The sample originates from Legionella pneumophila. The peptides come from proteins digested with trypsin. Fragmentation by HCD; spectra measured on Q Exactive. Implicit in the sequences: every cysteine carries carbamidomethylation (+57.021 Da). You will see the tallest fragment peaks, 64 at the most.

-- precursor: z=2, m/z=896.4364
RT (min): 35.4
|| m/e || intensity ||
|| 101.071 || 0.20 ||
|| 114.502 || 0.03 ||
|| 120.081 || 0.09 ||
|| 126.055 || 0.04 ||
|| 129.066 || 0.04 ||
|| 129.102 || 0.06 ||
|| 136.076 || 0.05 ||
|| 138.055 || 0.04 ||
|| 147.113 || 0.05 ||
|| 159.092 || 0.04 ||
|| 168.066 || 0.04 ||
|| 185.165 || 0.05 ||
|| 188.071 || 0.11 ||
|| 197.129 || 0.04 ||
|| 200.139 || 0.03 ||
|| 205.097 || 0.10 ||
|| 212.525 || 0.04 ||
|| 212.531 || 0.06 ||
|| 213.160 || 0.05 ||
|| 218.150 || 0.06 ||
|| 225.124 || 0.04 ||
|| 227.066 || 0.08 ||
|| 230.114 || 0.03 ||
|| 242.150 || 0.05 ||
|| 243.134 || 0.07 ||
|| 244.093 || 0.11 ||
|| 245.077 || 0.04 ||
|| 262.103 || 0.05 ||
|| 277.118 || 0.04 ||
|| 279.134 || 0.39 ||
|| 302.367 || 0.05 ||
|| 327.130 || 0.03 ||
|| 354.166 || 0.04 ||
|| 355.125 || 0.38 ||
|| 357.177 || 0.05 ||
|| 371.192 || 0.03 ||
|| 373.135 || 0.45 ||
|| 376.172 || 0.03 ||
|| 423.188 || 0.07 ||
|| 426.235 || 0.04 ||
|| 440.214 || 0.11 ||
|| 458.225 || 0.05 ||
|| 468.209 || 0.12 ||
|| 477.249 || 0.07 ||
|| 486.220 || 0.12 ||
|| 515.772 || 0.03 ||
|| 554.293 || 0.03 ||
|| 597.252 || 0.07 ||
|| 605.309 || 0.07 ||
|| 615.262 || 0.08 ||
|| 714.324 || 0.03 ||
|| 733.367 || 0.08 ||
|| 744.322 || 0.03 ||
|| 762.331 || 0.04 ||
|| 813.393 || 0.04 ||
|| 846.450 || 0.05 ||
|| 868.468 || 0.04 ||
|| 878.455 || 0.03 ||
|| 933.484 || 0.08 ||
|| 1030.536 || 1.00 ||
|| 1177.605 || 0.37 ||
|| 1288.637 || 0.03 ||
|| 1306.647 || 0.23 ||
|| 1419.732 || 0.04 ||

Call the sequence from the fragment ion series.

The precursor ion (m/z 896.4364, charge 2+) has a neutral mass of 1790.858 Da.

y-ion ladder, read starting at the C-terminus, from H2O plus a proton (19.018):
y1 147.113: +128.095 = K
y2 218.150: +71.037 = A
y4 477.249: +259.099 = possibly C(+57.02) + V, or M + Q
y5 605.309: +128.060 = Q
y6 733.367: +128.058 = Q
y7 846.450: +113.083 = L/I
y8 933.484: +87.034 = S
y9 1030.536: +97.052 = P
y10 1177.605: +147.069 = F
y11 1306.647: +129.042 = E
y12 1419.732: +113.085 = L/I
Whole peptide (MH+) minus the last y ion: 372.13 = residues not identified by this step

b series, reading in from the N-terminus, initial value a proton (1.007):
b2 245.077: +244.070 = possibly D + E, or M(+15.99) + P
b3 373.135: +128.058 = Q
b4 486.220: +113.085 = L/I
b5 615.262: +129.042 = E
b6 762.331: +147.069 = F

The steps fix (244.070 Da)QLEFPSLQQ(259.099 Da)AK, where a mass stands for residues that they leave open. Mass does not tell L from I, so L stands for either.

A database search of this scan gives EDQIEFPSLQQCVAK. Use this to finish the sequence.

Gap 244.070 -> ED (244.070)
Gap 259.099 -> C(cam)V (259.099)
Whole peptide: calculated 1790.851 Da, measured 1790.858.

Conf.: very high
Explained peaks:
m/z 147.113: y1
m/z 218.150: y2
m/z 477.249: y4
m/z 605.309: y5
m/z 733.367: y6
m/z 846.450: y7
m/z 933.484: y8
m/z 1030.536: y9
m/z 515.772: y9²⁺
m/z 1177.605: y10
m/z 1306.647: y11
m/z 1419.732: y12
m/z 245.077: b2
m/z 373.135: b3
m/z 486.220: b4
m/z 615.262: b5
m/z 762.331: b6
m/z 129.102: y1-H2O
m/z 200.139: y2-H2O
m/z 1288.637: y11-H2O
m/z 227.066: b2-H2O
m/z 355.125: b3-H2O
m/z 468.209: b4-H2O
m/z 597.252: b5-H2O
m/z 744.322: b6-H2O
m/z 458.225: a4
m/z 225.124: internal IE-H2O
m/z 242.150: internal QI
m/z 243.134: internal IE
m/z 244.093: internal DQ
m/z 277.118: internal EF
m/z 357.177: internal DQI
m/z 371.192: internal QIE
m/z 426.235: internal PSLQ
m/z 554.293: internal PSLQQ
m/z 714.324: internal PSLQQC
m/z 101.071: Q immonium
m/z 120.081: F immonium